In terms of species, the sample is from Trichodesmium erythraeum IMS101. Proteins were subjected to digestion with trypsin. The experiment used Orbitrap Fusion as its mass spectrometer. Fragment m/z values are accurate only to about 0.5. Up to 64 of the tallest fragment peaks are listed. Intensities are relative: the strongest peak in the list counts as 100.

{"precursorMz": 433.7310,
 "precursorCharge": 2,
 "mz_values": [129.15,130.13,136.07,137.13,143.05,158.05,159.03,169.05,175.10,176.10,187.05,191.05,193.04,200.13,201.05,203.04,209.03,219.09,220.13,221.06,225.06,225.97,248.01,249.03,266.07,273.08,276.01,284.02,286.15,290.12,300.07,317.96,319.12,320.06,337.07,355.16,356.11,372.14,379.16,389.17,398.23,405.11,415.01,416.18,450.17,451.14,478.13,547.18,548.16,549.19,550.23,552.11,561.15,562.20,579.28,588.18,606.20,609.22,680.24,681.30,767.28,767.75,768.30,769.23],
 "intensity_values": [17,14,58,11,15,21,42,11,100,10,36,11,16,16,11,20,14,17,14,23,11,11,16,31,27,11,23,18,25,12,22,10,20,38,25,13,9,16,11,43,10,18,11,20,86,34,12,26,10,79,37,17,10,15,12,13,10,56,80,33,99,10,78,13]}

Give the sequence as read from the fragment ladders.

Converting the precursor at m/z 433.7310 (2+) to neutral mass gives 865.447 Da.

The y series is read from the C-terminus and starts from water plus a proton (19.018):
y1 175.10: +156.08 = R
y3 450.17: +275.07 = a gap (could be C(+57.02) + D, or F + K/Q, or K/Q + M(+15.99), in either order)
y4 549.19: +99.02 = V
y5 680.24: +131.05 = M
y6 767.28: +87.04 = S
Last y -> MH+ (whole peptide): 99.17 = V

Reading the b ions from the N-terminus, with a proton (1.007) as the start:
b 187.05: +186.04 = a gap (could be W, or A + D, or E + G, or S + V, in either order)
b 317.96: +130.91 = M

Result: VSMV[275.07]R, incomplete where a mass is shown.

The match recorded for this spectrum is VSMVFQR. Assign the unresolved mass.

- FQ: calculated 275.127, observed 275.07
The whole peptide comes to 865.448 Da, against 865.447 measured.

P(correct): 99%
Interpreted peaks: y1 at 175.10; y6 at 767.28; y3 at 450.17; y5 at 680.24; y4 at 549.19; a2 at 159.03; y4 13C at 550.23; b2 at 187.05; y3 13C at 451.14; y5 13C at 681.30; b3-H2O at 300.07; y1-NH3 at 158.05; a3 at 290.12; b2-H2O at 169.05; b3 at 317.96